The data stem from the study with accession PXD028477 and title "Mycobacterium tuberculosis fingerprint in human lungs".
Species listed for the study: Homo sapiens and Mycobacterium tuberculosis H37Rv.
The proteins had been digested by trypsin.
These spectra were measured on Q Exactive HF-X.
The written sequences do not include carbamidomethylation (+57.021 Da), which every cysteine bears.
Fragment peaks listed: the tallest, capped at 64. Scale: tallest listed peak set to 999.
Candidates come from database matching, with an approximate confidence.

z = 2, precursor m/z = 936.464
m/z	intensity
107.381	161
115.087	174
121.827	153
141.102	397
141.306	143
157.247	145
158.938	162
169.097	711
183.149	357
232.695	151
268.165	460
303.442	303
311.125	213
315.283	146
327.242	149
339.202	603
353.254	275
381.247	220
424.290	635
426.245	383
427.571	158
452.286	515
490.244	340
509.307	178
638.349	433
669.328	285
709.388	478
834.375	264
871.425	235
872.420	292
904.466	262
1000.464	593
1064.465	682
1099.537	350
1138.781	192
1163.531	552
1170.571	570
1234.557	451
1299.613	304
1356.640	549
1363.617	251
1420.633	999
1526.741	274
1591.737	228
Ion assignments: y(4)+ at 490.244; y(8)+ at 834.375; y(10)+ +ET at 1064.465; y(11)+ +V at 1163.531; y(13)+ +EA at 1363.617; y(14)+ +G at 1420.633; b(2)+ +AP at 169.097; b(4)+ +IG at 339.202; b(5)+ +L at 452.286; b(6)+ +G at 509.307; b(7)+ +E at 638.349; b(8)+ +A at 709.388; y(4)-CH4SO+ at 426.245; y(7)-CH4SO+ at 669.328; y(9)-CH4SO+ at 871.425; y(10)-CH4SO+ at 1000.464; y(11)-CH4SO+ at 1099.537; y(12)-CH4SO+ at 1170.571; y(13)-CH4SO+ at 1299.613; y(14)-CH4SO+ at 1356.640; y(16)-CH4SO+ at 1526.741; a(2)+ at 141.102; a(5)+ at 424.290; precursor-CH4SO++ at 904.466; int. PIG at 268.165; int. PIGL at 381.247
Shortlist:
- APIGLGEAVETTAGDM[Oxidation]PAR (0.99)
Mods: oxidation on M16
Formula: C78H130N22O29S
Matched intensity: 75%
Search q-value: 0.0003
From protein: Uncharacterized protein Rv1899c (Rv1899c, P9WK29)
Organism: Mycobacterium tuberculosis
Observed mass: 1870.913 Da